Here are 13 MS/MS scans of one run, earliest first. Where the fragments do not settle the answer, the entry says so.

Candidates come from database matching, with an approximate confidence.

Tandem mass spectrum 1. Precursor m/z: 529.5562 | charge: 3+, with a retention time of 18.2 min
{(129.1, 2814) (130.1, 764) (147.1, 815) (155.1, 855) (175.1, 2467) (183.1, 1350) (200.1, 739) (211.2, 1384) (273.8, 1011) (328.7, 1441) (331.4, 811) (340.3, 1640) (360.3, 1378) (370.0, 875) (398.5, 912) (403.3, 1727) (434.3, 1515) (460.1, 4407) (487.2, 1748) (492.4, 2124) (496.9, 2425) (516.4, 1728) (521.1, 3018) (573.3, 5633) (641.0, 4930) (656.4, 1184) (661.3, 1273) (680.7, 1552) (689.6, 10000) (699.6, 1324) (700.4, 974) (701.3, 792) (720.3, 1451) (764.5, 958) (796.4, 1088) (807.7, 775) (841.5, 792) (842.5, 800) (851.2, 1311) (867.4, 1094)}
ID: M(+31.99)GQMAMGGAM(+15.99)GINNR
Estimated confidence: very low
Close rivals: MGQM(+31.99)AMGGAM(+15.99)GINNR (very low); MGQMAM(+31.99)GGAM(+15.99)GINNR (very low)
Too few site-determining ions to place the modification firmly.
What each peak is under the best match:
{(129.1, 2814)[unknown] (130.1, 764)[unknown] (147.1, 815)[unknown] (155.1, 855)[unknown] (175.1, 2467)[y1] (183.1, 1350)[unknown] (200.1, 739)[unknown] (211.2, 1384)[unknown] (273.8, 1011)[unknown] (328.7, 1441)[unknown] (331.4, 811)[unknown] (340.3, 1640)[unknown] (360.3, 1378)[unknown] (370.0, 875)[unknown] (398.5, 912)[unknown] (403.3, 1727)[y3] (434.3, 1515)[b9^2] (460.1, 4407)[unknown] (487.2, 1748)[unknown] (492.4, 2124)[unknown] (496.9, 2425)[unknown] (516.4, 1728)[y4] (521.1, 3018)[unknown] (573.3, 5633)[y5] (641.0, 4930)[b13-H2O^2] (656.4, 1184)[unknown] (661.3, 1273)[unknown] (680.7, 1552)[unknown] (689.6, 10000)[unknown] (699.6, 1324)[unknown] (700.4, 974)[unknown] (701.3, 792)[unknown] (720.3, 1451)[y6] (764.5, 958)[unknown] (796.4, 1088)[b8] (807.7, 775)[unknown] (841.5, 792)[unknown] (842.5, 800)[unknown] (851.2, 1311)[unknown] (867.4, 1094)[b9]}

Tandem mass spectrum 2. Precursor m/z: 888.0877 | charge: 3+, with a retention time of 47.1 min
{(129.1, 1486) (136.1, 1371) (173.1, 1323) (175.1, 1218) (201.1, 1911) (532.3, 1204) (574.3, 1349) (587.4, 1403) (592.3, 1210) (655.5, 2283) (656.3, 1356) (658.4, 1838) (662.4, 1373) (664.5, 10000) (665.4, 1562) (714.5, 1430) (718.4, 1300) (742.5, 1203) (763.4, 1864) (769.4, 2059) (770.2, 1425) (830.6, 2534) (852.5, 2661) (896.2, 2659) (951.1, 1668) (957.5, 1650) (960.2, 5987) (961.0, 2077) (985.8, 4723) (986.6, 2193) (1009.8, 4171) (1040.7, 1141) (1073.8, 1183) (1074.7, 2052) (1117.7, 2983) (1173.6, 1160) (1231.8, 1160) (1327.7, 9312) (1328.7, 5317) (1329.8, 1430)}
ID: AENNSEVGASGYGVPGPTW(+15.99)DRGANLK
Estimated confidence: very low
What each peak is:
{(129.1, 1486)[y1-H2O] (136.1, 1371)[imm(Y)] (173.1, 1323)[a2] (175.1, 1218)[unknown] (201.1, 1911)[b2] (532.3, 1204)[unknown] (574.3, 1349)[unknown] (587.4, 1403)[y10^2] (592.3, 1210)[unknown] (655.5, 2283)[unknown] (656.3, 1356)[unknown] (658.4, 1838)[y6] (662.4, 1373)[unknown] (664.5, 10000)[y12^2] (665.4, 1562)[unknown] (714.5, 1430)[unknown] (718.4, 1300)[unknown] (742.5, 1203)[y14^2] (763.4, 1864)[unknown] (769.4, 2059)[unknown] (770.2, 1425)[unknown] (830.6, 2534)[unknown] (852.5, 2661)[y16^2] (896.2, 2659)[y17^2] (951.1, 1668)[y19-H2O^2] (957.5, 1650)[y8-H2O] (960.2, 5987)[y19^2] (961.0, 2077)[unknown] (985.8, 4723)[unknown] (986.6, 2193)[unknown] (1009.8, 4171)[y20^2] (1040.7, 1141)[unknown] (1073.8, 1183)[y21^2] (1074.7, 2052)[unknown] (1117.7, 2983)[y22^2] (1173.6, 1160)[y10] (1231.8, 1160)[y24^2] (1327.7, 9312)[y12] (1328.7, 5317)[y12 isotope] (1329.8, 1430)[unknown]}

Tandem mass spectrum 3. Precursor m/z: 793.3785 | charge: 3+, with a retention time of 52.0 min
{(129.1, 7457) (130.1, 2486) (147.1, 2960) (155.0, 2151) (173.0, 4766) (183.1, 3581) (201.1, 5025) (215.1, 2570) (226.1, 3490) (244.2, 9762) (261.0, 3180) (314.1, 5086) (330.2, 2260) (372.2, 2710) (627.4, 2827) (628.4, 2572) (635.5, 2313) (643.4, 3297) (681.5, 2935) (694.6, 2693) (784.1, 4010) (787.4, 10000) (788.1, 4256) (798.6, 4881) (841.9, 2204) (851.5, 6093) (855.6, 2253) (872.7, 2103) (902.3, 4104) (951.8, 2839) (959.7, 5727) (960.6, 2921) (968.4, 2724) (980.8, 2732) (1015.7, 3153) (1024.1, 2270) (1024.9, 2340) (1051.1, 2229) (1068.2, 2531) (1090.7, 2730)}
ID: EAMEDGEIDGNKVTLDW(+31.99)AKPK
Estimated confidence: very low
What each peak is:
{(129.1, 7457)[y1-H2O] (130.1, 2486)[unknown] (147.1, 2960)[y1] (155.0, 2151)[unknown] (173.0, 4766)[a2] (183.1, 3581)[b2-H2O] (201.1, 5025)[b2] (215.1, 2570)[unknown] (226.1, 3490)[y2-H2O] (244.2, 9762)[y2] (261.0, 3180)[unknown] (314.1, 5086)[b3-H2O] (330.2, 2260)[unknown] (372.2, 2710)[y3] (627.4, 2827)[unknown] (628.4, 2572)[unknown] (635.5, 2313)[unknown] (643.4, 3297)[y5-H2O] (681.5, 2935)[unknown] (694.6, 2693)[b13^2 or y12^2] (784.1, 4010)[unknown] (787.4, 10000)[precursor-H2O^3] (788.1, 4256)[unknown] (798.6, 4881)[unknown] (841.9, 2204)[unknown] (851.5, 6093)[unknown] (855.6, 2253)[unknown] (872.7, 2103)[unknown] (902.3, 4104)[y16^2] (951.8, 2839)[unknown] (959.7, 5727)[y17^2] (960.6, 2921)[unknown] (968.4, 2724)[b17^2] (980.8, 2732)[unknown] (1015.7, 3153)[unknown] (1024.1, 2270)[y18^2] (1024.9, 2340)[unknown] (1051.1, 2229)[unknown] (1068.2, 2531)[b19^2] (1090.7, 2730)[unknown]}

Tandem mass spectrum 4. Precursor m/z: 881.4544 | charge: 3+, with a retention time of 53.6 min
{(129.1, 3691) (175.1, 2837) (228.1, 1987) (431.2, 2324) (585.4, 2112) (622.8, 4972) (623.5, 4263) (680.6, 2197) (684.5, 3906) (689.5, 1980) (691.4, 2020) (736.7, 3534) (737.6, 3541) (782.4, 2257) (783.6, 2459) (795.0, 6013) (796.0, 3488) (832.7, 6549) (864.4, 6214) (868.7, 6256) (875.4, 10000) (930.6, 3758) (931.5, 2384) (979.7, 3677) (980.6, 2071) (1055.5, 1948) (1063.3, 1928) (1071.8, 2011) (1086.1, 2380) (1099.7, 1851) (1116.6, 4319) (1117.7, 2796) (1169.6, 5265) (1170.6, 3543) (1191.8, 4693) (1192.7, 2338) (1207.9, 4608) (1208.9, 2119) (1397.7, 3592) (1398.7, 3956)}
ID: ARPFPDGLAEDIDKGEVSARQ(+0.98)ELK
Estimated confidence: medium
What each peak is:
{(129.1, 3691)[y1-H2O] (175.1, 2837)[unknown] (228.1, 1987)[b2] (431.2, 2324)[unknown] (585.4, 2112)[b11^2] (622.8, 4972)[unknown] (623.5, 4263)[y11^2] (680.6, 2197)[unknown] (684.5, 3906)[b6] (689.5, 1980)[unknown] (691.4, 2020)[unknown] (736.7, 3534)[unknown] (737.6, 3541)[y13^2] (782.4, 2257)[unknown] (783.6, 2459)[unknown] (795.0, 6013)[y14^2] (796.0, 3488)[unknown] (832.7, 6549)[y7] (864.4, 6214)[unknown] (868.7, 6256)[unknown] (875.4, 10000)[precursor-H2O^3] (930.6, 3758)[unknown] (931.5, 2384)[unknown] (979.7, 3677)[unknown] (980.6, 2071)[unknown] (1055.5, 1948)[unknown] (1063.3, 1928)[b20^2] (1071.8, 2011)[unknown] (1086.1, 2380)[y20^2] (1099.7, 1851)[y10-H2O] (1116.6, 4319)[unknown] (1117.7, 2796)[unknown] (1169.6, 5265)[b11] (1170.6, 3543)[b11 isotope] (1191.8, 4693)[unknown] (1192.7, 2338)[unknown] (1207.9, 4608)[y22^2] (1208.9, 2119)[unknown] (1397.7, 3592)[b13] (1398.7, 3956)[unknown]}

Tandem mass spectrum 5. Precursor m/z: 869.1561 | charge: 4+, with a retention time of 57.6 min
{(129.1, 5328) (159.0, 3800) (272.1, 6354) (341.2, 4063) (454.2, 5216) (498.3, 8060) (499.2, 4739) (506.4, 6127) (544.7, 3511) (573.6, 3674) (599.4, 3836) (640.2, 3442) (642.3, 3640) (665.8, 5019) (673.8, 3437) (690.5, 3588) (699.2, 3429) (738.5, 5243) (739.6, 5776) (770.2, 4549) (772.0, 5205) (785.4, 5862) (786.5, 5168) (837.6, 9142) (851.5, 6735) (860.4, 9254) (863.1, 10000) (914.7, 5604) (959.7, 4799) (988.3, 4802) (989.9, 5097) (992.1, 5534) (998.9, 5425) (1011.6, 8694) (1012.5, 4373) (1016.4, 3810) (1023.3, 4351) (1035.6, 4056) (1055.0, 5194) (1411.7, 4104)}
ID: EGTAFNISSWDKNGSPNKQPSSEPEWTPEPR selected as M+1
Estimated confidence: low
Close rivals: EGTAFNISSWDKNGSPN(+0.98)KQPSSEPEWTPEPR (very low); EGTAFNISSWDKN(+0.98)GSPNKQPSSEPEWTPEPR (very low)
Deamidation and a 13C precursor both add about 1 Da.
What each peak is under the best match:
{(129.1, 5328)[unknown] (159.0, 3800)[imm(W)] (272.1, 6354)[y2] (341.2, 4063)[unknown] (454.2, 5216)[unknown] (498.3, 8060)[y4] (499.2, 4739)[unknown] (506.4, 6127)[b5] (544.7, 3511)[unknown] (573.6, 3674)[unknown] (599.4, 3836)[y5] (640.2, 3442)[unknown] (642.3, 3640)[unknown] (665.8, 5019)[unknown] (673.8, 3437)[unknown] (690.5, 3588)[unknown] (699.2, 3429)[unknown] (738.5, 5243)[unknown] (739.6, 5776)[unknown] (770.2, 4549)[unknown] (772.0, 5205)[unknown] (785.4, 5862)[y6] (786.5, 5168)[unknown] (837.6, 9142)[unknown] (851.5, 6735)[unknown] (860.4, 9254)[unknown] (863.1, 10000)[unknown] (914.7, 5604)[y7] (959.7, 4799)[unknown] (988.3, 4802)[unknown] (989.9, 5097)[y26^3] (992.1, 5534)[unknown] (998.9, 5425)[unknown] (1011.6, 8694)[y8] (1012.5, 4373)[y8 isotope] (1016.4, 3810)[unknown] (1023.3, 4351)[unknown] (1035.6, 4056)[unknown] (1055.0, 5194)[unknown] (1411.7, 4104)[y12]}

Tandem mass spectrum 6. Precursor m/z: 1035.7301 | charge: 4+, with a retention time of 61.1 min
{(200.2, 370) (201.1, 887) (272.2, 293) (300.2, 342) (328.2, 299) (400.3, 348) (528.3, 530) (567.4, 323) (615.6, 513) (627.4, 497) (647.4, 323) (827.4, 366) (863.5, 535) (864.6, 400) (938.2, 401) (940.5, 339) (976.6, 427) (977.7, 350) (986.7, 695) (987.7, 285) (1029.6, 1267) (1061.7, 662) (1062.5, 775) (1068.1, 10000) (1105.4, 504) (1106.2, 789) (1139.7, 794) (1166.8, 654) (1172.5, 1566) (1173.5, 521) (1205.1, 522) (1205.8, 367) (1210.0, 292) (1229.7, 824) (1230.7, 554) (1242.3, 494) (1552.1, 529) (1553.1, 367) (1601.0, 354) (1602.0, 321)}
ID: AEAQQVEALPGPSLDQWHRS(+79.97)AGEEEDGPVLTDEQKSR
Estimated confidence: low
Close rivals: AEAQQVEALPGPS(+79.97)LDQWHRSAGEEEDGPVLTDEQKSR (low)
Too few site-determining ions to place the modification firmly.
What each peak is under the best match:
{(200.2, 370)[unknown] (201.1, 887)[b2] (272.2, 293)[b3] (300.2, 342)[unknown] (328.2, 299)[unknown] (400.3, 348)[b4] (528.3, 530)[b5] (567.4, 323)[unknown] (615.6, 513)[y11^2] (627.4, 497)[b6] (647.4, 323)[y5] (827.4, 366)[b8] (863.5, 535)[y7] (864.6, 400)[unknown] (938.2, 401)[unknown] (940.5, 339)[b9] (976.6, 427)[y8] (977.7, 350)[unknown] (986.7, 695)[unknown] (987.7, 285)[unknown] (1029.6, 1267)[y27-H2O^3 or y27-NH3^3] (1061.7, 662)[unknown] (1062.5, 775)[unknown] (1068.1, 10000)[unknown] (1105.4, 504)[unknown] (1106.2, 789)[unknown] (1139.7, 794)[unknown] (1166.8, 654)[unknown] (1172.5, 1566)[unknown] (1173.5, 521)[unknown] (1205.1, 522)[unknown] (1205.8, 367)[unknown] (1210.0, 292)[unknown] (1229.7, 824)[y11] (1230.7, 554)[y11 isotope] (1242.3, 494)[unknown] (1552.1, 529)[unknown] (1553.1, 367)[unknown] (1601.0, 354)[y28^2] (1602.0, 321)[unknown]}

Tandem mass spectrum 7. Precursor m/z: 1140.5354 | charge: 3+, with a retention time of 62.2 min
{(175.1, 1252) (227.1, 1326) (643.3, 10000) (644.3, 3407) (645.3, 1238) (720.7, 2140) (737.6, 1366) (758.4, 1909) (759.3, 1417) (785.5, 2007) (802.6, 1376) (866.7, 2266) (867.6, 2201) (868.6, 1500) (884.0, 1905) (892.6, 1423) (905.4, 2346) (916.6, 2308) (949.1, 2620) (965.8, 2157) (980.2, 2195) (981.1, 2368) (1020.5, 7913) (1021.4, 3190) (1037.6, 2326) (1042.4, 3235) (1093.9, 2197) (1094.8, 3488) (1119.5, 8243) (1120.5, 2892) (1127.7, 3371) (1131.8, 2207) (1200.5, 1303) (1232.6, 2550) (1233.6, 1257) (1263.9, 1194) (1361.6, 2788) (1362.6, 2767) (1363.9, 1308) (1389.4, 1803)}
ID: LLPERKEVEETDEM(+15.99)DQVELVDFDPNQER selected as M+1
Estimated confidence: medium
What each peak is:
{(175.1, 1252)[y1] (227.1, 1326)[b2 or b4^2] (643.3, 10000)[y5] (644.3, 3407)[y5 isotope] (645.3, 1238)[unknown] (720.7, 2140)[b12^2] (737.6, 1366)[b6] (758.4, 1909)[y6] (759.3, 1417)[unknown] (785.5, 2007)[unknown] (802.6, 1376)[unknown] (866.7, 2266)[b7] (867.6, 2201)[unknown] (868.6, 1500)[unknown] (884.0, 1905)[unknown] (892.6, 1423)[unknown] (905.4, 2346)[y7] (916.6, 2308)[unknown] (949.1, 2620)[unknown] (965.8, 2157)[unknown] (980.2, 2195)[b16^2] (981.1, 2368)[unknown] (1020.5, 7913)[y8] (1021.4, 3190)[y8 isotope] (1037.6, 2326)[unknown] (1042.4, 3235)[unknown] (1093.9, 2197)[b18^2] (1094.8, 3488)[unknown] (1119.5, 8243)[y9] (1120.5, 2892)[y9 isotope] (1127.7, 3371)[unknown] (1131.8, 2207)[unknown] (1200.5, 1303)[b20^2] (1232.6, 2550)[y10] (1233.6, 1257)[y10 isotope] (1263.9, 1194)[unknown] (1361.6, 2788)[y11] (1362.6, 2767)[y11 isotope] (1363.9, 1308)[unknown] (1389.4, 1803)[unknown]}

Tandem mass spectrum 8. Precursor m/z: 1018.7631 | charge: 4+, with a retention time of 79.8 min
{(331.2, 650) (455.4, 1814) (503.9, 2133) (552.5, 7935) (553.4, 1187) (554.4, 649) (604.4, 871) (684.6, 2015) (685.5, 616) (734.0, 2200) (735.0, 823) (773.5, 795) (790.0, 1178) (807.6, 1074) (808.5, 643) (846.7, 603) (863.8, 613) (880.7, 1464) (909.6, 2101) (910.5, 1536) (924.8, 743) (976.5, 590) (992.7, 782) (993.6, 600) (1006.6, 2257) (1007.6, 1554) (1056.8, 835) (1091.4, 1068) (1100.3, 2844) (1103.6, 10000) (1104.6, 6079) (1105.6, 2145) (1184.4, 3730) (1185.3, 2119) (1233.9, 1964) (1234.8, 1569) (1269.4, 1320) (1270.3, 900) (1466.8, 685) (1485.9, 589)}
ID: RQAFTPSSTMMEVFLQ(+0.98)EKSPAVATSTAAPPPPSSPLPSK
Estimated confidence: very low
What each peak is:
{(331.2, 650)[y3] (455.4, 1814)[y9^2] (503.9, 2133)[y10^2] (552.5, 7935)[y11^2] (553.4, 1187)[unknown] (554.4, 649)[unknown] (604.4, 871)[b5] (684.6, 2015)[b12^2] (685.5, 616)[unknown] (734.0, 2200)[unknown] (735.0, 823)[unknown] (773.5, 795)[unknown] (790.0, 1178)[unknown] (807.6, 1074)[b14^2] (808.5, 643)[unknown] (846.7, 603)[unknown] (863.8, 613)[unknown] (880.7, 1464)[b24^3] (909.6, 2101)[y9] (910.5, 1536)[y9 isotope] (924.8, 743)[unknown] (976.5, 590)[b9] (992.7, 782)[unknown] (993.6, 600)[unknown] (1006.6, 2257)[y10] (1007.6, 1554)[y10 isotope] (1056.8, 835)[unknown] (1091.4, 1068)[unknown] (1100.3, 2844)[y23-H2O^2 or b19^2] (1103.6, 10000)[y11] (1104.6, 6079)[y11 isotope] (1105.6, 2145)[unknown] (1184.4, 3730)[b21^2] (1185.3, 2119)[unknown] (1233.9, 1964)[b22^2 or y36-H2O^3] (1234.8, 1569)[unknown] (1269.4, 1320)[b23^2] (1270.3, 900)[unknown] (1466.8, 685)[b13] (1485.9, 589)[unknown]}

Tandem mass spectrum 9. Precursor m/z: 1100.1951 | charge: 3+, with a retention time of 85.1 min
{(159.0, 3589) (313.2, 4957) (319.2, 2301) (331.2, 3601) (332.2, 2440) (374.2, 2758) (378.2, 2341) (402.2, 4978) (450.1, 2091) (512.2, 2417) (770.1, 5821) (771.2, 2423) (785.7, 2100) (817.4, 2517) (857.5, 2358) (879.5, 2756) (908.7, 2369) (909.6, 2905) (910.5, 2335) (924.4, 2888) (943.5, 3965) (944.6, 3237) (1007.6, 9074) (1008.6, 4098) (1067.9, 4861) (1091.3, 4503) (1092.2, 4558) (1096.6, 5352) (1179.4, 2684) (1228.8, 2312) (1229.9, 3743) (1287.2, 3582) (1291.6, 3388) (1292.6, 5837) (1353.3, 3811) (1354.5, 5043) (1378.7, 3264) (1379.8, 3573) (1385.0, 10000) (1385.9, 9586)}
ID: GSWAQPVDTGVSEASLGDGEPHIPSLLSM(+15.99)STR selected as M+1
Estimated confidence: fairly high
Formula: C140H221N39O51S
Backbone bonds with an ion: 6 of 31
What each peak is:
{(159.0, 3589)[imm(W)] (313.2, 4957)[b3-H2O] (319.2, 2301)[unknown] (331.2, 3601)[b3] (332.2, 2440)[unknown] (374.2, 2758)[a4] (378.2, 2341)[unknown] (402.2, 4978)[b4] (450.1, 2091)[unknown] (512.2, 2417)[b5-H2O] (770.1, 5821)[unknown] (771.2, 2423)[unknown] (785.7, 2100)[unknown] (817.4, 2517)[unknown] (857.5, 2358)[unknown] (879.5, 2756)[b18^2] (908.7, 2369)[unknown] (909.6, 2905)[unknown] (910.5, 2335)[y8] (924.4, 2888)[b9-H2O] (943.5, 3965)[unknown] (944.6, 3237)[unknown] (1007.6, 9074)[y9] (1008.6, 4098)[y9 isotope] (1067.9, 4861)[unknown] (1091.3, 4503)[unknown] (1092.2, 4558)[unknown] (1096.6, 5352)[unknown] (1179.4, 2684)[unknown] (1228.8, 2312)[unknown] (1229.9, 3743)[unknown] (1287.2, 3582)[unknown] (1291.6, 3388)[unknown] (1292.6, 5837)[unknown] (1353.3, 3811)[unknown] (1354.5, 5043)[unknown] (1378.7, 3264)[unknown] (1379.8, 3573)[unknown] (1385.0, 10000)[y27^2] (1385.9, 9586)[unknown]}

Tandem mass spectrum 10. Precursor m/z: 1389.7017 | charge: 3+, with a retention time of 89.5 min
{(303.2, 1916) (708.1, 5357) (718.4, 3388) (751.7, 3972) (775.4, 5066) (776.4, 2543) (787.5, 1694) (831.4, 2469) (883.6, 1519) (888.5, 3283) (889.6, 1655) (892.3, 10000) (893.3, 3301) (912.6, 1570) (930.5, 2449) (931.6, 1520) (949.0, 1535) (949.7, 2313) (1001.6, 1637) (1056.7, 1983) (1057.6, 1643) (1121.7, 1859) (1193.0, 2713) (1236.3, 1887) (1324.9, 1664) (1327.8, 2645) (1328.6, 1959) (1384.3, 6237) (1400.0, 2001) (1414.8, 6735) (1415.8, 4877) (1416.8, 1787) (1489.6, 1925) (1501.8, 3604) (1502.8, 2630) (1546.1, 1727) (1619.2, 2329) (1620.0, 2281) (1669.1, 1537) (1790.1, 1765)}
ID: ADTSSQGALVFLSKDYEIESQ(+0.98)NPLASPTNTLLGSAKEQR
Estimated confidence: very low
Close rivals: ADTSSQGALVFLSKDYEIESQN(+0.98)PLASPTNTLLGSAKEQR (very low); ADTSSQGALVFLSKDYEIESQNPLASPTNTLLGSAKEQR selected as M+1 (very low); ADTSSQGALVFLSKDYEIESQNPLASPTN(+0.98)TLLGSAKEQR (very low)
What each peak is under the best match:
{(303.2, 1916)[y2] (708.1, 5357)[y13^2] (718.4, 3388)[y6 or b8] (751.7, 3972)[y14^2] (775.4, 5066)[y7] (776.4, 2543)[y7 isotope] (787.5, 1694)[unknown] (831.4, 2469)[b9] (883.6, 1519)[unknown] (888.5, 3283)[y8] (889.6, 1655)[y8 isotope] (892.3, 10000)[y17^2] (893.3, 3301)[unknown] (912.6, 1570)[b10-H2O] (930.5, 2449)[b10] (931.6, 1520)[b10 isotope] (949.0, 1535)[y18^2] (949.7, 2313)[unknown] (1001.6, 1637)[y9] (1056.7, 1983)[unknown] (1057.6, 1643)[unknown] (1121.7, 1859)[y21^2] (1193.0, 2713)[b22^2] (1236.3, 1887)[y34^3] (1324.9, 1664)[unknown] (1327.8, 2645)[y37^3] (1328.6, 1959)[unknown] (1384.3, 6237)[unknown] (1400.0, 2001)[unknown] (1414.8, 6735)[y13] (1415.8, 4877)[y13 isotope] (1416.8, 1787)[unknown] (1489.6, 1925)[y27^2] (1501.8, 3604)[y14] (1502.8, 2630)[y14 isotope] (1546.1, 1727)[y28^2] (1619.2, 2329)[y29^2] (1620.0, 2281)[unknown] (1669.1, 1537)[y30^2] (1790.1, 1765)[unknown]}

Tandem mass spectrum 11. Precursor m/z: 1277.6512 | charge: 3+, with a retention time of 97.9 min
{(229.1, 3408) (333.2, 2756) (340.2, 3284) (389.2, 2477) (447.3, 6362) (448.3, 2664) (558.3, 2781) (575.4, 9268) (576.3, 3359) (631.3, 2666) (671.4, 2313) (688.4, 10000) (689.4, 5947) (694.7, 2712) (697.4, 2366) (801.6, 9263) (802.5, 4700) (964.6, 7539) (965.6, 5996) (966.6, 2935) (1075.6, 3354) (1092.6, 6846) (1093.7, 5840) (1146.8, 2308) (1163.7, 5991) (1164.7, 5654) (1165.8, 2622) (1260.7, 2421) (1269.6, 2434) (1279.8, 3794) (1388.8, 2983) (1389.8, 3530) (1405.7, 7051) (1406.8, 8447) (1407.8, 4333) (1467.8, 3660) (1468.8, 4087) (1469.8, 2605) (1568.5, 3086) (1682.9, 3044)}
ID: unidentified

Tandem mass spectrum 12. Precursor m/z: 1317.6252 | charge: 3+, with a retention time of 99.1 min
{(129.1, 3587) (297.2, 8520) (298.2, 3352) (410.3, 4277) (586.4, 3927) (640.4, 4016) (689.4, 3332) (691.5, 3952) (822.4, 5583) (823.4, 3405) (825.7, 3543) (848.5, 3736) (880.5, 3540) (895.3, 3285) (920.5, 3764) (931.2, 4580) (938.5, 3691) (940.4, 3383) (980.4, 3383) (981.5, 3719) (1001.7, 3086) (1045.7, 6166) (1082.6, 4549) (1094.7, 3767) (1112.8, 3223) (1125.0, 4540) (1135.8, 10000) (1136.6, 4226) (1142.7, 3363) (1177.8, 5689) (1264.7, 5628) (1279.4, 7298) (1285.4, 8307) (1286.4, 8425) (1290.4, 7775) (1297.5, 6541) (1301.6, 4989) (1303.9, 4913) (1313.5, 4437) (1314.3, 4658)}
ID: LQAEWHDSDWILSVPAKLPEIEEYYDGNTSSNSR selected as M+1
Estimated confidence: low
Close rivals: LQAEWHDSDWILSVPAKLPEIEEYYDGN(+0.98)TSSNSR (very low); LQAEWHDSDWILSVPAKLPEIEEYYDGNTSSN(+0.98)SR (very low)
Deamidation and a 13C precursor both add about 1 Da.
What each peak is under the best match:
{(129.1, 3587)[unknown] (297.2, 8520)[unknown] (298.2, 3352)[unknown] (410.3, 4277)[unknown] (586.4, 3927)[unknown] (640.4, 4016)[unknown] (689.4, 3332)[unknown] (691.5, 3952)[b11^2] (822.4, 5583)[y8] (823.4, 3405)[y8 isotope] (825.7, 3543)[unknown] (848.5, 3736)[unknown] (880.5, 3540)[b7] (895.3, 3285)[unknown] (920.5, 3764)[unknown] (931.2, 4580)[unknown] (938.5, 3691)[unknown] (940.4, 3383)[unknown] (980.4, 3383)[unknown] (981.5, 3719)[unknown] (1001.7, 3086)[unknown] (1045.7, 6166)[b18^2] (1082.6, 4549)[b9] (1094.7, 3767)[unknown] (1112.8, 3223)[unknown] (1125.0, 4540)[unknown] (1135.8, 10000)[y20^2] (1136.6, 4226)[unknown] (1142.7, 3363)[unknown] (1177.8, 5689)[unknown] (1264.7, 5628)[unknown] (1279.4, 7298)[unknown] (1285.4, 8307)[y23^2] (1286.4, 8425)[unknown] (1290.4, 7775)[unknown] (1297.5, 6541)[unknown] (1301.6, 4989)[unknown] (1303.9, 4913)[unknown] (1313.5, 4437)[unknown] (1314.3, 4658)[unknown]}

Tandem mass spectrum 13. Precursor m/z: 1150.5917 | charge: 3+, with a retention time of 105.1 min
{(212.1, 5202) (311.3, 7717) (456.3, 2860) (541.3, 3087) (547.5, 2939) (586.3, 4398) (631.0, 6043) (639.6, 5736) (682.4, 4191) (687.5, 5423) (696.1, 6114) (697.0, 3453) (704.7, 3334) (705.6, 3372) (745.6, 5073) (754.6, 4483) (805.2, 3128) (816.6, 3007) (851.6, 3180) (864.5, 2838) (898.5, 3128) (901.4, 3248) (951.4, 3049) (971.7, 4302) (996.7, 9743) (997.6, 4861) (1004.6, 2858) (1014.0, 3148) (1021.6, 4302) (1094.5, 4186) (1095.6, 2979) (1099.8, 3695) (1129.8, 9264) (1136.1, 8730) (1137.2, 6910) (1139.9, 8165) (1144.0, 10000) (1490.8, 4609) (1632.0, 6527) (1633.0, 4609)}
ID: Q(+0.98)GPPHINHDDPSLVPNVPYFDLPAGLMAPLVK
Estimated confidence: low
Close rivals: QGPPHIN(+0.98)HDDPSLVPNVPYFDLPAGLMAPLVK (very low); QGPPHINHDDPSLVPN(+0.98)VPYFDLPAGLMAPLVK (very low)
Too few site-determining ions to place the modification firmly.
What each peak is under the best match:
{(212.1, 5202)[unknown] (311.3, 7717)[unknown] (456.3, 2860)[y4] (541.3, 3087)[unknown] (547.5, 2939)[unknown] (586.3, 4398)[unknown] (631.0, 6043)[unknown] (639.6, 5736)[b18^3] (682.4, 4191)[unknown] (687.5, 5423)[unknown] (696.1, 6114)[unknown] (697.0, 3453)[unknown] (704.7, 3334)[unknown] (705.6, 3372)[b13^2] (745.6, 5073)[unknown] (754.6, 4483)[unknown] (805.2, 3128)[unknown] (816.6, 3007)[y15^2] (851.6, 3180)[b16-H2O^2 or b23^3] (864.5, 2838)[b8-H2O] (898.5, 3128)[unknown] (901.4, 3248)[unknown] (951.4, 3049)[unknown] (971.7, 4302)[y18^2] (996.7, 9743)[y10] (997.6, 4861)[unknown] (1004.6, 2858)[unknown] (1014.0, 3148)[unknown] (1021.6, 4302)[unknown] (1094.5, 4186)[b10-H2O] (1095.6, 2979)[unknown] (1099.8, 3695)[unknown] (1129.8, 9264)[unknown] (1136.1, 8730)[unknown] (1137.2, 6910)[unknown] (1139.9, 8165)[unknown] (1144.0, 10000)[unknown] (1490.8, 4609)[b14-H2O] (1632.0, 6527)[y15] (1633.0, 4609)[y15 isotope]}

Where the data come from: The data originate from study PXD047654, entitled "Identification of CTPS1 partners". Sampled organism(s): Homo sapiens. Experimental condition: strain: HEK293T; material: cells; extract: GFP-Trap immunoprecipitate, on-bead tryptic digest. The peptides come from proteins digested with trypsin. Instrument: Orbitrap Fusion; fragmentation: HCD. Fragments were measured at unit resolution, so match them within 0.5 m/z.